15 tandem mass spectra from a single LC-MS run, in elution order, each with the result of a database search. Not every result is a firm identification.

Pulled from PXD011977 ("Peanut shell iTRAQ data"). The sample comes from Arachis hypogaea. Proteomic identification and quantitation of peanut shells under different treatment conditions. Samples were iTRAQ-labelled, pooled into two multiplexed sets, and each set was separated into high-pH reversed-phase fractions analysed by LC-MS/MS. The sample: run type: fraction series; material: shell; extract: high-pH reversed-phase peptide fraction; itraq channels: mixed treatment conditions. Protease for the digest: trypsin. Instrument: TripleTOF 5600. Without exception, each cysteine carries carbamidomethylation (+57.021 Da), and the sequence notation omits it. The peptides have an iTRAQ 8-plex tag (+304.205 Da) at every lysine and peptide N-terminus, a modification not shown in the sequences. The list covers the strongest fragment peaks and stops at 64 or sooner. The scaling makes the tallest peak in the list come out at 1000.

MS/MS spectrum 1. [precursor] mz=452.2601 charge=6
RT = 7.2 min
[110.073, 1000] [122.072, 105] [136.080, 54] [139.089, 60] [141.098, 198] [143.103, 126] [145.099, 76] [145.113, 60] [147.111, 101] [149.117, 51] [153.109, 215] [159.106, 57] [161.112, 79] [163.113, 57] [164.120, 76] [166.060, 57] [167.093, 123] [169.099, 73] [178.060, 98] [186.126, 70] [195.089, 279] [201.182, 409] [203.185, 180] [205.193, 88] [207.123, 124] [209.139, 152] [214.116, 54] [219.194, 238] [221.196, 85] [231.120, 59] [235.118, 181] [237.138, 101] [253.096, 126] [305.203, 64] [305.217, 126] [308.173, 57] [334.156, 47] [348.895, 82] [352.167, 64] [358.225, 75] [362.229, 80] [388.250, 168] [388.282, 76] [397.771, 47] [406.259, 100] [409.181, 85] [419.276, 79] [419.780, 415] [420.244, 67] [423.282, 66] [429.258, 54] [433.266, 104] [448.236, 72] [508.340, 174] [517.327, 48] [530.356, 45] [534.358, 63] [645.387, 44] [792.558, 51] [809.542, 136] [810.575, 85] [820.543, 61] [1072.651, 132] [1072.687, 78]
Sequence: TKPHVNVGTIGHVDHGK
Confidence: fairly high
Molecular formula: C99[13C]21H198N35[15N]3O32; Calculated monoisotopic mass: 2707.5650 Da; Precursor error: -17.7 ppm; Matched intensity: 28%
Annotation: 110.073 = imm H, 358.225 = b4^3, 406.259 = b1, 409.181 = internal GHVD, 419.780 = b2^2, 429.258 = b6^3, 508.340 = y2, 645.387 = y3, 810.575 = a2, 820.543 = b2-H2O, 1072.687 = b4

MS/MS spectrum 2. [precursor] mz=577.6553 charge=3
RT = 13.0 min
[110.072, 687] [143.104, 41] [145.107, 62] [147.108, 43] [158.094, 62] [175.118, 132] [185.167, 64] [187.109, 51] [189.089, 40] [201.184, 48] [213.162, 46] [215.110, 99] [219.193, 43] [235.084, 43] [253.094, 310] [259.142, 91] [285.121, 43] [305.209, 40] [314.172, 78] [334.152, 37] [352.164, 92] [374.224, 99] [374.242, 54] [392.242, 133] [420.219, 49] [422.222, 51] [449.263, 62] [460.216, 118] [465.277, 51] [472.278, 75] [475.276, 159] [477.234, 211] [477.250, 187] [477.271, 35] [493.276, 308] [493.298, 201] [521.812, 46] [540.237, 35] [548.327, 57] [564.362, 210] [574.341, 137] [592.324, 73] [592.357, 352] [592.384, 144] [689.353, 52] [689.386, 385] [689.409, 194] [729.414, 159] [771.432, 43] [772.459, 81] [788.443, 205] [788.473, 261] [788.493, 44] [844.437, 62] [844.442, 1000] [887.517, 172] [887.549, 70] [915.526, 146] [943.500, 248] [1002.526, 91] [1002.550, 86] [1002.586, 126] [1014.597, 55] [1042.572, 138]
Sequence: STVHDVVLVGGSTR
Confidence: high
Molecular formula: C67[13C]7H127N22[15N]O24; Calculated monoisotopic mass: 1729.9630 Da; Precursor error: -10.9 ppm; Matched intensity: 62%
Annotation: 110.072 = imm H, 158.094 = y1-NH3, 175.118 = y1, 259.142 = y2-NH3, 305.209 = intact tag, 392.242 = b1, 420.219 = y4, 460.216 = y5-NH3, 475.276 = b2-H2O, 477.234 = y5, 493.276 = y10-NH3^2, 493.298 = b2, 564.362 = a3, 574.341 = b3-H2O, 592.357 = b3, 689.386 = y7, 729.414 = b4, 771.432 = y8-NH3, 788.473 = y8, 844.442 = b5, 887.517 = y9, 943.500 = b6, 1002.550 = y10, 1042.572 = b7

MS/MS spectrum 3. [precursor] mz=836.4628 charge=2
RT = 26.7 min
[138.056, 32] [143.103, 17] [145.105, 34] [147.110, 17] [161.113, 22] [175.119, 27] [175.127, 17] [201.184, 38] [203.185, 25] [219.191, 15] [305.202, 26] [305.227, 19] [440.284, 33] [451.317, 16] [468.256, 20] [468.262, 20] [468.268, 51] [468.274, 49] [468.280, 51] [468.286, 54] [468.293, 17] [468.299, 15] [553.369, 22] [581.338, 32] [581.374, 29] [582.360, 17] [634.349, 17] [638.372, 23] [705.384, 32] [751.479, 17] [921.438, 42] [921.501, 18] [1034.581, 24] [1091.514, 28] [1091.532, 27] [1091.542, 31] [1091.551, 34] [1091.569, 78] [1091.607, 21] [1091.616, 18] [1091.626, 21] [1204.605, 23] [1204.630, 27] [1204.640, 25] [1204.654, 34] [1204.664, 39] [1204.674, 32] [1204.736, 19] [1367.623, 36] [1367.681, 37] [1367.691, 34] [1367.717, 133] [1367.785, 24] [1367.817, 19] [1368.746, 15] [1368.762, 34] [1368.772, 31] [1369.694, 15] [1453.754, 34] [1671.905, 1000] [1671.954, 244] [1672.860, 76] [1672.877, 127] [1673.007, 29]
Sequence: YIGLSEASASTIR
Confidence: fairly high
Molecular formula: C66[13C]7H122N19[15N]O24; Calculated monoisotopic mass: 1670.9146 Da; Precursor error: -2.1 ppm; Matched intensity: 10%
Annotation: 175.119 = y1, 440.284 = a1, 468.274 = b1, 553.369 = a2, 634.349 = y6, 638.372 = b3, 705.384 = y7, 751.479 = b4, 1091.569 = y11, 1204.654 = y12

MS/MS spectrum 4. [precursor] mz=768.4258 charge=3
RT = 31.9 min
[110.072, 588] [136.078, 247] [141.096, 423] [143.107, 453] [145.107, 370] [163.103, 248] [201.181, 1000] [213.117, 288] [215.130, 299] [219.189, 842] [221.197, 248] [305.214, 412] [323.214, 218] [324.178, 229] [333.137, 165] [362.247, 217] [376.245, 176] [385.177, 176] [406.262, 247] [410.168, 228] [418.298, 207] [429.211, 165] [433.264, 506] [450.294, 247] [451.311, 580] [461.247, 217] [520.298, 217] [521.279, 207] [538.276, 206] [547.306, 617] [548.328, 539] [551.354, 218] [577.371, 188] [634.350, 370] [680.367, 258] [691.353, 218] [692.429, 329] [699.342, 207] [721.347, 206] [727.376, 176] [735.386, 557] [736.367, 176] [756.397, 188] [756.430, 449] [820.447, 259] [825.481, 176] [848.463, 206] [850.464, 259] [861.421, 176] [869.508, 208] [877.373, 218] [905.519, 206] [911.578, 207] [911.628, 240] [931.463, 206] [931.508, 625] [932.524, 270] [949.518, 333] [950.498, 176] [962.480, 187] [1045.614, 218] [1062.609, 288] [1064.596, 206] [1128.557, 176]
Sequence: TNNTLTIIDSGIGM[+15.9949]TK
Confidence: high
Molecular formula: C84[13C]14H171N25[15N]2O33S; Calculated monoisotopic mass: 2302.2664 Da; Precursor error: -4.7 ppm; Matched intensity: 23%
Annotation: 305.214 = intact tag, 406.262 = b1, 451.311 = y1, 520.298 = b2, 634.350 = b3, 735.386 = b4, 756.430 = y4, 848.463 = b5, 869.508 = y5, 931.508 = b6-H2O, 949.518 = b6, 1062.609 = b7

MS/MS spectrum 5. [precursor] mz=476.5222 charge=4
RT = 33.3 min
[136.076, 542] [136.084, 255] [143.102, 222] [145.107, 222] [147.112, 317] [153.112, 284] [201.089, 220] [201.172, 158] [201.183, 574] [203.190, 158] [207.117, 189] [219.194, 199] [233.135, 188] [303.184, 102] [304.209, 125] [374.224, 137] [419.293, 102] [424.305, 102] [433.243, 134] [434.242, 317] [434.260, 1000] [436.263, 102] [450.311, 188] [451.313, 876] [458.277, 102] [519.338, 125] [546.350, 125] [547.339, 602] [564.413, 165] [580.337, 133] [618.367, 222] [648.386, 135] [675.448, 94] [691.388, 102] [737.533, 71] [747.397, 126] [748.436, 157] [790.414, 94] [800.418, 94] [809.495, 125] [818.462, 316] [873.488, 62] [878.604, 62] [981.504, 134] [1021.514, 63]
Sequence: EIAEAYLGSTIK
Confidence: high
Molecular formula: C72[13C]14H143N19[15N]2O26; Calculated monoisotopic mass: 1902.0924 Da; Precursor error: -17.1 ppm; Matched intensity: 42%; Source protein: Heat shock cognate 70 kDa protein (Ahy_B03g068396, A0A445A9Y6); Species: Arachis hypogaea
Annotation: 136.076 = imm Y, 434.260 = b1, 451.313 = y1, 519.338 = a2, 547.339 = b2, 564.413 = y2, 618.367 = b3, 809.495 = y5, 818.462 = b5, 981.504 = b6

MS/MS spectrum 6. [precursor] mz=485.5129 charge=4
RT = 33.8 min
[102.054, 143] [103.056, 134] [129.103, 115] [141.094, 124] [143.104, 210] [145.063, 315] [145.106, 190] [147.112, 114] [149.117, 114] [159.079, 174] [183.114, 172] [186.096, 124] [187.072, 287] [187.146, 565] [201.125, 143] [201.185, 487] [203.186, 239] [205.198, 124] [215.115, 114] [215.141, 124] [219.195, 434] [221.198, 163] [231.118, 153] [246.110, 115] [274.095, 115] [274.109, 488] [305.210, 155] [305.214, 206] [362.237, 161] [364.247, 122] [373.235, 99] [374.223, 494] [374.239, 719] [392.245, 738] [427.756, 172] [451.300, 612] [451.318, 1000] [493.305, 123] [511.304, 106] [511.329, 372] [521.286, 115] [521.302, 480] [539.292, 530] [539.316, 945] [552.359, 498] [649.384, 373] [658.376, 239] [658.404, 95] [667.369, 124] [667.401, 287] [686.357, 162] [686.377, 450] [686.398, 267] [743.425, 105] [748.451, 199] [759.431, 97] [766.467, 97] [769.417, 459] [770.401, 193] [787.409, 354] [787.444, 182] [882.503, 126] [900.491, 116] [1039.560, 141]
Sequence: SFFTISGEVDTK
Confidence: high
Molecular formula: C74[13C]14H139N19[15N]2O27; Calculated monoisotopic mass: 1938.0560 Da; Precursor error: -17.2 ppm; Matched intensity: 39%
Annotation: 102.054 = imm E, 305.214 = intact tag, 364.247 = a1, 392.245 = b1, 451.318 = y1, 521.302 = b2-H2O, 539.316 = b2, 552.359 = y2, 649.384 = y3-H2O, 658.376 = a3, 667.401 = y3, 686.377 = b3, 748.451 = y4-H2O, 759.431 = a4, 766.467 = y4, 769.417 = b4-H2O, 787.444 = b4, 882.503 = b5-H2O, 1039.560 = y7

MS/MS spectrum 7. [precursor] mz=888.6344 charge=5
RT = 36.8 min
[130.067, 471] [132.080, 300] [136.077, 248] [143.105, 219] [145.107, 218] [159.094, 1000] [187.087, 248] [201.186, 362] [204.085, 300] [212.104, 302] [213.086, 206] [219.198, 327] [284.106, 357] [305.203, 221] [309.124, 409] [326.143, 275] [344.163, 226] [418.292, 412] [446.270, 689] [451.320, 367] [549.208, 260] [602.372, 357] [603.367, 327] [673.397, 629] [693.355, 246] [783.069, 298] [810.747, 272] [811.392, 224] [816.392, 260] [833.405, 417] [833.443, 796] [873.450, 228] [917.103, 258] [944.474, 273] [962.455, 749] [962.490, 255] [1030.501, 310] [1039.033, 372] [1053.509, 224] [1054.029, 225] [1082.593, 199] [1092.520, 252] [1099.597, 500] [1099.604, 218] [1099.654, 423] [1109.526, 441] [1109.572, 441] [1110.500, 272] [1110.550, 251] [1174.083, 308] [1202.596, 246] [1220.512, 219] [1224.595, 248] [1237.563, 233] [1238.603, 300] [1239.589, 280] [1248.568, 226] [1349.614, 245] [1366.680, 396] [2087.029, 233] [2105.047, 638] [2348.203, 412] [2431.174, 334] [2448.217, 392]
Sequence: LNAQRPDNRIESEGGYIETWNPNNQEFECAGVALSR
Confidence: low
Other contenders: LNAQRPDNRLESEGGYIETWNPNNQEFECAGVALSR, low
Annotation (first sequence): 136.077 = imm Y, 159.094 = imm W, 213.086 = internal PD, 326.143 = internal NPN, 418.292 = b1, 446.270 = y4, 602.372 = y6, 603.367 = b3, 673.397 = y7, 783.069 = b18^3, 816.392 = y8-NH3, 833.443 = y8, 944.474 = y9-H2O, 962.455 = y9, 962.490 = b15-H2O^2, 1082.593 = b7-NH3, 1092.520 = y10-NH3, 1099.604 = b7, 1109.526 = y10, 1109.572 = b17^2, 1174.083 = b18^2, 1224.595 = b19^2, 1238.603 = y11, 1349.614 = y12-NH3, 2087.029 = b16-H2O, 2105.047 = b16, 2431.174 = b19-NH3, 2448.217 = b19

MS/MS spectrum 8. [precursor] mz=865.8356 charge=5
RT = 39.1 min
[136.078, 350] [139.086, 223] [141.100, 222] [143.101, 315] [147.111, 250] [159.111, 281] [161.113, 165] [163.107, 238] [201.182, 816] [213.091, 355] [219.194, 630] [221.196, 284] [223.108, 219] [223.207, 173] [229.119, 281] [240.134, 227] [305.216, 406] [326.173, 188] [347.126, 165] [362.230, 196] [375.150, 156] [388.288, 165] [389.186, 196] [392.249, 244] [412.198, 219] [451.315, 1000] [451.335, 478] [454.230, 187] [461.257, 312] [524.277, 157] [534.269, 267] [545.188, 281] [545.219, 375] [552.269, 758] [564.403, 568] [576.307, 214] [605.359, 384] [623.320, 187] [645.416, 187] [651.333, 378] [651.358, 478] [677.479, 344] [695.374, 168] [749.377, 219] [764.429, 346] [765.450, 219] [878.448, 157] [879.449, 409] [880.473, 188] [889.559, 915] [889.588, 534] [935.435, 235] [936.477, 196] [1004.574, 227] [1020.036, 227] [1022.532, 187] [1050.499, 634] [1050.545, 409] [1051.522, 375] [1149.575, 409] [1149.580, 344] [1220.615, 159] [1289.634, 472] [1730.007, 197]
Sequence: SCVIDGNVASVMCSYNQVNGKPTCADPDLLK
Confidence: fairly high
Molecular formula: C162[13C]21H302N49[15N]3O59S4; Calculated monoisotopic mass: 4324.1728 Da; Precursor error: -7.2 ppm; Matched intensity: 40%
Annotation: 136.078 = imm Y, 389.186 = internal ASVM, 392.249 = b1, 451.315 = y1, 524.277 = a2, 534.269 = b2-H2O, 552.269 = b2, 564.403 = y2, 651.333 = b3, 677.479 = y3, 764.429 = b4, 879.449 = b5, 889.559 = y5, 936.477 = b6, 1004.574 = y6, 1050.499 = b7, 1149.575 = y26^3, 1149.580 = b8, 1220.615 = b9, 1289.634 = b10-H2O

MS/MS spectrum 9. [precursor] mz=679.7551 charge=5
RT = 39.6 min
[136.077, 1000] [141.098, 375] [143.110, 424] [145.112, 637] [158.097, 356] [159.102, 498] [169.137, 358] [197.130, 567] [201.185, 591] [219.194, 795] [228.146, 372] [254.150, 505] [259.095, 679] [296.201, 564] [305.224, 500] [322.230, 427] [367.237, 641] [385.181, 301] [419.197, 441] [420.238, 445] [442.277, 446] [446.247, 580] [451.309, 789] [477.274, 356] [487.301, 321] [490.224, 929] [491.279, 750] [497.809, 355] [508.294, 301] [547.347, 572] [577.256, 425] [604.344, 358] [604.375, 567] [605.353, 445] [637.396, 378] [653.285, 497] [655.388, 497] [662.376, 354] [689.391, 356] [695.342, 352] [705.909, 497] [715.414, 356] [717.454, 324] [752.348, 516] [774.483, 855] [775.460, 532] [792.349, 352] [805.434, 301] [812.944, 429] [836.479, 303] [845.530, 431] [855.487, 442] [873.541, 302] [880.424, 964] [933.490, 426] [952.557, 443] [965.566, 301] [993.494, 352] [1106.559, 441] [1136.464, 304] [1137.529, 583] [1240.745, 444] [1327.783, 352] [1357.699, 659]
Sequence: KEQVFSTYSDNQPGVLIQVYEGER
Confidence: fairly high
Molecular formula: C137[13C]14H236N38[15N]2O48; Calculated monoisotopic mass: 3393.7666 Da; Precursor error: -8.1 ppm; Matched intensity: 24%
Annotation: 136.077 = imm Y, 254.150 = internal PGV, 490.224 = y4, 497.809 = b3^2, 547.347 = b4^2, 653.285 = y5, 655.388 = b6-H2O^2, 705.909 = b7-H2O^2, 752.348 = y6, 880.424 = y7, 993.494 = y8, 1240.745 = b5, 1327.783 = b6

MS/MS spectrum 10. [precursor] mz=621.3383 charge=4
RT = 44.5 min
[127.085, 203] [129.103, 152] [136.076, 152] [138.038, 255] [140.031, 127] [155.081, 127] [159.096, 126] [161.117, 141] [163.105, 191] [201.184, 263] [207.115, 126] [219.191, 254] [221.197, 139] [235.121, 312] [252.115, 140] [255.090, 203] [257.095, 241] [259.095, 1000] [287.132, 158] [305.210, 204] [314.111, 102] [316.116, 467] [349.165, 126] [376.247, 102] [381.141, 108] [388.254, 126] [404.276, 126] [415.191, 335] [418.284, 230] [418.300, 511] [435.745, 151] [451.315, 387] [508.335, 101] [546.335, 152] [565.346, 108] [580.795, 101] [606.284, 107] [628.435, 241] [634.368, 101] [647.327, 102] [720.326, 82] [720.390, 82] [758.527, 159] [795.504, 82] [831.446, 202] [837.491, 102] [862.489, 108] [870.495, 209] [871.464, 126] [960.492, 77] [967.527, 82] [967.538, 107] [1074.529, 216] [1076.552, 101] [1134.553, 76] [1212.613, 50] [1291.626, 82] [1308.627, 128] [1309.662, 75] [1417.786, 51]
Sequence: IPLFSAAGLPHNEIAAQICR
Confidence: fairly high
Molecular formula: C104[13C]7H180N31[15N]O30S; Calculated monoisotopic mass: 2481.3469 Da; Precursor error: -9.2 ppm; Matched intensity: 17%
Annotation: 305.210 = intact tag, 418.300 = b1, 628.435 = b3, 647.327 = y5, 831.446 = y7, 960.492 = y8, 1074.529 = y9, 1291.626 = y11-NH3, 1308.627 = y11

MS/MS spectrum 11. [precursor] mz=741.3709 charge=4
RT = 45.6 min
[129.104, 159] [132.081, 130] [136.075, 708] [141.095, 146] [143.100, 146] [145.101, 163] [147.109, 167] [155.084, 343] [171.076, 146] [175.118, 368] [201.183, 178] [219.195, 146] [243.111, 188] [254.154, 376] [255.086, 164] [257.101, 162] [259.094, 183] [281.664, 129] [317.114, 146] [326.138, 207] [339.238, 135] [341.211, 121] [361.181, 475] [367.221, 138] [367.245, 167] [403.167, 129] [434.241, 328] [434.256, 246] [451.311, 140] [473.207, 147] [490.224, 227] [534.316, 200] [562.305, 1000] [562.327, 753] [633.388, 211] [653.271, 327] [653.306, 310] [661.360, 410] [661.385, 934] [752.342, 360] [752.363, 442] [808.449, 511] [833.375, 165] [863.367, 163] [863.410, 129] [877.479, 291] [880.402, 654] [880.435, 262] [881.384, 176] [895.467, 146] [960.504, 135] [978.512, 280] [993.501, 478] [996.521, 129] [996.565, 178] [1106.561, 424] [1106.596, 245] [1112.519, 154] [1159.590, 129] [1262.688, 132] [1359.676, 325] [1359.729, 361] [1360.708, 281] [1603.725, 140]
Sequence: EQVFSTYSDNQPGVLIQVYEGER
Confidence: high
Molecular formula: C124[13C]7H200N33[15N]O44; Calculated monoisotopic mass: 2961.4663 Da; Precursor error: -4.0 ppm; Matched intensity: 48%
Annotation: 136.075 = imm Y, 175.118 = y1, 361.181 = y3, 434.256 = b1, 473.207 = y4-NH3, 490.224 = y4, 534.316 = a2, 562.305 = b2, 633.388 = a3, 661.385 = b3, 752.363 = y6, 808.449 = b4, 877.479 = b5-H2O, 880.402 = y7, 895.467 = b5, 978.512 = b6-H2O, 993.501 = y8, 996.521 = b6, 1106.596 = y9, 1159.590 = b7, 1262.688 = y11, 1359.729 = y12, 1603.725 = b11

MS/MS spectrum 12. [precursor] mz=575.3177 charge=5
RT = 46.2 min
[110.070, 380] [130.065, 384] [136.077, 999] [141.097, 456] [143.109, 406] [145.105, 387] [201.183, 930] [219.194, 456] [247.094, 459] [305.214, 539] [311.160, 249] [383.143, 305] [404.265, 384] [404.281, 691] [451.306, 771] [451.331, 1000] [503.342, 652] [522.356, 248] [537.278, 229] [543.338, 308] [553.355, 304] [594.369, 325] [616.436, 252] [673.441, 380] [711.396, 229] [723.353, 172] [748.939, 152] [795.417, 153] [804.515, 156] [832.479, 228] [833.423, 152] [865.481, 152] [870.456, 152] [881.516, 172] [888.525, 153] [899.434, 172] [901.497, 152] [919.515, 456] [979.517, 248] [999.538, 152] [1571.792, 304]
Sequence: VVIGMDVAASEFYTSDKK
Confidence: fairly high
Molecular formula: C108[13C]21H210N29[15N]3O38S; Calculated monoisotopic mass: 2871.5820 Da; Precursor error: -10.4 ppm; Matched intensity: 28%
Annotation: 136.077 = imm Y, 305.214 = intact tag, 404.281 = b1, 503.342 = b2, 543.338 = y4^2, 616.436 = b3, 748.939 = y7^2, 901.497 = b6-H2O, 919.515 = b6

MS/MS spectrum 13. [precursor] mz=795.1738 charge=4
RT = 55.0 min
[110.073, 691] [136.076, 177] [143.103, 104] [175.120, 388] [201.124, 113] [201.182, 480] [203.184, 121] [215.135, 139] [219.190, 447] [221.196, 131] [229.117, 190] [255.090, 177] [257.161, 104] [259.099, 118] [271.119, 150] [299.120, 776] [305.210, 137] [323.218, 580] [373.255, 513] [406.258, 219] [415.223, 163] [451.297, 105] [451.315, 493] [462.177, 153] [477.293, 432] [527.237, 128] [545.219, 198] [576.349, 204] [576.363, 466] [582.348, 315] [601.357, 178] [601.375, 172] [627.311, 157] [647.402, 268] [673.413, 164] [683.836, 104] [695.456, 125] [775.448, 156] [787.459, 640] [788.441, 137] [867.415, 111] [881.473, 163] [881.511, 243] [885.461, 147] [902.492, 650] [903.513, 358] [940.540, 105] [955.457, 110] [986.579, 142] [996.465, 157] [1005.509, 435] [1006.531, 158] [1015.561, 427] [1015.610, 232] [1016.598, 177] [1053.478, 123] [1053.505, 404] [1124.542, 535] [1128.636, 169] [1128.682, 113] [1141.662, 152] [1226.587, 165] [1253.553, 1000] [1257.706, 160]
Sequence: TAVAQDDISGDGTTSTVIFIGELMK
Confidence: fairly high
Molecular formula: C124[13C]14H229N33[15N]2O47S; Calculated monoisotopic mass: 3176.6736 Da; Precursor error: -2.4 ppm; Matched intensity: 20%; Source protein: T-complex protein 1 subunit zeta (Ahy_A04g017088, A0A445D9Y2); Species: Arachis hypogaea
Annotation: 305.210 = intact tag, 406.258 = b1, 451.315 = y1, 477.293 = b2, 576.363 = b3, 582.348 = y2, 647.402 = b4, 695.456 = y3, 775.448 = b5, 881.511 = y5, 1005.509 = b7, 1141.662 = y7

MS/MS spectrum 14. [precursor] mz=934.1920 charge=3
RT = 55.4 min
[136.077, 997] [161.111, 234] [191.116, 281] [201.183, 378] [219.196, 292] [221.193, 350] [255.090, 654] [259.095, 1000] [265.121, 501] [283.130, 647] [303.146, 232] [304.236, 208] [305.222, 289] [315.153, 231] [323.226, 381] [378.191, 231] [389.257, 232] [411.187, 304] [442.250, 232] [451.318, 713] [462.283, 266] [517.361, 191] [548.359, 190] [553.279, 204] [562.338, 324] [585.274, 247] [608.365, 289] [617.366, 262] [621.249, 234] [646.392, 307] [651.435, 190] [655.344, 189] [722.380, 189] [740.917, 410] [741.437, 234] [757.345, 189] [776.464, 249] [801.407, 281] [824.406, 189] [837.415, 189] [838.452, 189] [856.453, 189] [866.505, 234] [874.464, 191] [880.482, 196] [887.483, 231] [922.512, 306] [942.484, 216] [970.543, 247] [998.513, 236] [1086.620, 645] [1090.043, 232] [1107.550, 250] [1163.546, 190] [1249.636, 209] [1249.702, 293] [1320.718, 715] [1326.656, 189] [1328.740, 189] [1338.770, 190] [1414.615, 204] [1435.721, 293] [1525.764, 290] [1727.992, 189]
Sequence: KEGVTIEDAYENLILDTIR
Confidence: fairly high
Molecular formula: C110[13C]14H206N30[15N]2O40; Calculated monoisotopic mass: 2799.5479 Da; Precursor error: +2.2 ppm; Matched intensity: 23%
Annotation: 136.077 = imm Y, 389.257 = y3, 462.283 = b3^2, 617.366 = y5, 740.917 = b8^2, 922.512 = b11^2, 1086.620 = y9, 1249.702 = y10, 1320.718 = y11, 1435.721 = y12

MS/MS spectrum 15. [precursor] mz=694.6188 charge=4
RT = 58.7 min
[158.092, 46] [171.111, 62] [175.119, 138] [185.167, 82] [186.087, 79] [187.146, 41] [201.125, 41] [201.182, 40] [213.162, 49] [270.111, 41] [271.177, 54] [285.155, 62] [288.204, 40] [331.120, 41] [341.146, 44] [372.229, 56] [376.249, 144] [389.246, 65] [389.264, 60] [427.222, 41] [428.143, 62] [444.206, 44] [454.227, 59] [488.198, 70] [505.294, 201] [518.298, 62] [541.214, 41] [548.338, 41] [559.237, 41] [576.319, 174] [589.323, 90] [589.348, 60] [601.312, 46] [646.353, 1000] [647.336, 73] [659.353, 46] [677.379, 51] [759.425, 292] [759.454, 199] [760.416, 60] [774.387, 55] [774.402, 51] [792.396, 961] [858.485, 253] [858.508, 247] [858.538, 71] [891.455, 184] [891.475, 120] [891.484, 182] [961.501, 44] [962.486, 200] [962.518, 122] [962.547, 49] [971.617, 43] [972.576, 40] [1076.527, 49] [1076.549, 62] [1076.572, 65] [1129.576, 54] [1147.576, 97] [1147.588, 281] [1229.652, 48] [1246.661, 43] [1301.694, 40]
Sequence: AEATDVANAVLDGSDAIVLGAETLR
Confidence: high
Molecular formula: C111[13C]7H199N32[15N]O43; Calculated monoisotopic mass: 2774.4605 Da; Precursor error: -5.2 ppm; Matched intensity: 66%
Annotation: 158.092 = y1-NH3, 171.111 = internal VA, 175.119 = y1, 185.167 = internal VL-CO, 186.087 = internal AN, 213.162 = internal VL, 271.177 = y2-NH3, 285.155 = internal VAN, 288.204 = y2, 372.229 = y3-NH3, 376.249 = b1, 389.246 = y3, 505.294 = b2, 518.298 = y4, 548.338 = a3, 576.319 = b3, 589.323 = y5, 646.353 = y6, 677.379 = b4, 759.425 = y7, 774.387 = b5-H2O, 792.396 = b5, 858.508 = y8, 891.475 = b6, 962.518 = b7, 1076.549 = b8, 1129.576 = b9-H2O, 1147.588 = b9, 1229.652 = b10-NH3, 1246.661 = b10, 1301.694 = y13